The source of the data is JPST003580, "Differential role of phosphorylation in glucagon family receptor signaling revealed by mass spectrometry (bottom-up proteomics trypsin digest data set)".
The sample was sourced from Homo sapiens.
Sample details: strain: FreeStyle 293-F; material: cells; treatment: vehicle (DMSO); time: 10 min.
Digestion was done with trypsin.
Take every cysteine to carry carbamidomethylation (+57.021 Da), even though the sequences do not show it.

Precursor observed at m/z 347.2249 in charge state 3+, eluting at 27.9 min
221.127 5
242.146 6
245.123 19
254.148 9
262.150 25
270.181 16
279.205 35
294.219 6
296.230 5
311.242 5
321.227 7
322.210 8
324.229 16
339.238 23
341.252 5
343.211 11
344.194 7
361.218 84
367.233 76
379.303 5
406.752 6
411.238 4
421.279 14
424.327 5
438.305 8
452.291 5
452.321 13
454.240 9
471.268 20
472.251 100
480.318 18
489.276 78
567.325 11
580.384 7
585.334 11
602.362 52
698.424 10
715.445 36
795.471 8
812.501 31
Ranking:
  VKPLLQVSR (99%)
Modified residues: none; Theoretical neutral mass: 1038.6550 Da; Mass error: -2.0 ppm; Bonds covered: 6 of 8; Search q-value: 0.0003; Stretches of unproven order: V1-K2, S8-R9
Explained peaks: y(4)-NH3 = 472.251, y(3) = 361.218, y(4) = 489.276, y(5) = 602.362, y(6) = 715.445, y(7) = 812.501, y(2) = 262.150, internal KPL = 339.238, y(4)-H2O = 471.268, y(2)-NH3 = 245.123, internal PLL = 324.229, b(4)-NH3 = 421.279, internal KPLL = 452.321, y(3)-H2O = 343.211, y(5)-NH3 = 585.334, y(6)-NH3 = 698.424, y(7)-NH3 = 795.471, b(4) = 438.305, y(3)-NH3 = 344.194, y(7)^2 = 406.752